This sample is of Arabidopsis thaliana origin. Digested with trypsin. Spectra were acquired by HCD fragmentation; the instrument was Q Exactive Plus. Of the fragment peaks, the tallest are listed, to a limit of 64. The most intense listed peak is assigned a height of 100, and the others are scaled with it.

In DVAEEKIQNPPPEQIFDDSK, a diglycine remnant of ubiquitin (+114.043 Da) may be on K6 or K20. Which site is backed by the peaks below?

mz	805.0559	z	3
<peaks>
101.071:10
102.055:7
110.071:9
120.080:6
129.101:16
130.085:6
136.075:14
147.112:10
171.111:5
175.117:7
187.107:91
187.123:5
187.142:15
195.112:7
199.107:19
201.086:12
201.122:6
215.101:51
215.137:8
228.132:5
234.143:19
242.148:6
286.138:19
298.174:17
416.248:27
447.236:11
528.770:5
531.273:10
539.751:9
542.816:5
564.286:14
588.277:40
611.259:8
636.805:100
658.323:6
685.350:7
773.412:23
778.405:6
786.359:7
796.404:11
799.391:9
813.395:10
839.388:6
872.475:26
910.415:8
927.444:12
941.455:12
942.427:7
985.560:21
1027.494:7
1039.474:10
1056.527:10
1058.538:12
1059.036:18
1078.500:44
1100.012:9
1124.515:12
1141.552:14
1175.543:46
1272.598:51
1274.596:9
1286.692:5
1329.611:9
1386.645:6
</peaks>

When tested against y10^2 at 588.277, y11^2 at 636.805 and y9 at 1078.500, the placement at K6 holds and the placement at K20 does not. Result: site K6, DVAEEK[GG]IQNPPPEQIFDDSK.

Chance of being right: 0.99
Fragment annotation: 101.07 Imm-Q | 102.06 Imm-E | 120.08 Imm-F | 129.10 y1-18 | 130.09 y1-17 | 147.11 y1 | 171.11 internal-VA | 187.11 a2 | 195.11 internal-PP | 201.09 internal-AE | 215.10 b2 | 234.14 y2 | 242.15 internal-IQ | 286.14 b3 | 539.75 y9^2 | 588.28 y10^2 | 611.26 y5 | 636.81 y11^2 | 786.36 b6 | 1027.49 b8 | 1078.50 y9 | 1100.01 y18^2 | 1124.52 b9-17 | 1141.55 b9 | 1175.54 y10 | 1272.60 y11 | 1386.65 y12